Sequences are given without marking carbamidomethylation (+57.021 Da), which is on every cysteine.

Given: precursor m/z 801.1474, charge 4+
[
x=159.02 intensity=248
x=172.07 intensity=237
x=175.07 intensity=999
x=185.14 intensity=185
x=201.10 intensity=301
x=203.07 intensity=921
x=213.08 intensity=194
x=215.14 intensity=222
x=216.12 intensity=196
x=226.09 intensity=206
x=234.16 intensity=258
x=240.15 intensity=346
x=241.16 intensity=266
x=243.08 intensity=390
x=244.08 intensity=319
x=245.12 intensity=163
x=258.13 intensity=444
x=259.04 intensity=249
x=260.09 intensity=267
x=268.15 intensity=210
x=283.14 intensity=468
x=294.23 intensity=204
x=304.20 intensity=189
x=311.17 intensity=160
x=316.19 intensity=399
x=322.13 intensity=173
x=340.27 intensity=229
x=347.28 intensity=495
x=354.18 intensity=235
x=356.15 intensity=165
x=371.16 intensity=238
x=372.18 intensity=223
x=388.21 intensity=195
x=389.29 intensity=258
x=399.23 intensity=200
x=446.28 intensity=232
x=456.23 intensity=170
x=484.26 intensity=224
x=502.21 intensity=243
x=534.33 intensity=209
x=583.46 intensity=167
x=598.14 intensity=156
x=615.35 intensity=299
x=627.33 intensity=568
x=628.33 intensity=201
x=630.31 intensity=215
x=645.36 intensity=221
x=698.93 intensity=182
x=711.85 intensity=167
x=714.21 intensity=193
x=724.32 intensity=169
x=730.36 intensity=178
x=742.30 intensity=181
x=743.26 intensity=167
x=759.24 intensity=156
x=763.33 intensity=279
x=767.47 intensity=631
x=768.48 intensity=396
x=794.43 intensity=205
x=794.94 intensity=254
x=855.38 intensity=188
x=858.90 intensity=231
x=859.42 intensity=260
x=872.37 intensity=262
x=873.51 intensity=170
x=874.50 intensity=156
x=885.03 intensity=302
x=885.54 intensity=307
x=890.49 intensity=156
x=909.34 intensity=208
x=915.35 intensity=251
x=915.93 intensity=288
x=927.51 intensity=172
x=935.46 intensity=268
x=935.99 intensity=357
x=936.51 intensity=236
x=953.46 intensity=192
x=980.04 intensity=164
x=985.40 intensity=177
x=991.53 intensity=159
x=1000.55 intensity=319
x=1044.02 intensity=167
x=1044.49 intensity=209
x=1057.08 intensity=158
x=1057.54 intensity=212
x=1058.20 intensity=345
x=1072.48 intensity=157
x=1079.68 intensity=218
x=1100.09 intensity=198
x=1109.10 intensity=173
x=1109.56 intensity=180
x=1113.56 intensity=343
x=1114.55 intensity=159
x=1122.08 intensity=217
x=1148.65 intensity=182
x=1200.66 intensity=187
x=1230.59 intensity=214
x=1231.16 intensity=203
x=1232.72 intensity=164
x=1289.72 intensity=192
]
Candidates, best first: {"MQQNIQELEEQLEEEESAR(cit)QKLQLEK": "30%", "MQQNIQELEEQLEEEESARQ(deam)KLQLEK": "20%", "MQQNIQELEEQ(deam)LEEEESARQKLQLEK": "20%", "MQQNIQELEEQLEEEESARQKLQLEK with an M+1 precursor": "15%"}
Assigned peaks, assuming the first: 243.08 = b2-NH3 | 260.09 = b2 | 371.16 = b3-NH3 or y3-H2O | 388.21 = b3 | 389.29 = y3 | 502.21 = b4 | 615.35 = b5 | 630.31 = y5 | 794.94 = y13++ | 855.38 = b7-NH3 | 859.42 = y14++ | 872.37 = b7 | 873.51 = b7 M+1 | 915.93 = y15++ | 980.04 = y16++ | 985.40 = b8 | 1044.49 = y17++ or b17++ | 1109.10 = y18++

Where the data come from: This sample is of Homo sapiens origin. Conditions of this sample: strain: U2OS; material: cell lysate immunoprecipitate; treatment: neocarzinostatin; time: 2 h; antibody: S2P-RNAPII; extract: immunoprecipitation, on-bead digestion. Digestion protease: trypsin. Instrument: Orbitrap Fusion Lumos; fragmentation: HCD. Fragment masses are of low resolution, good to about 0.5 m/z.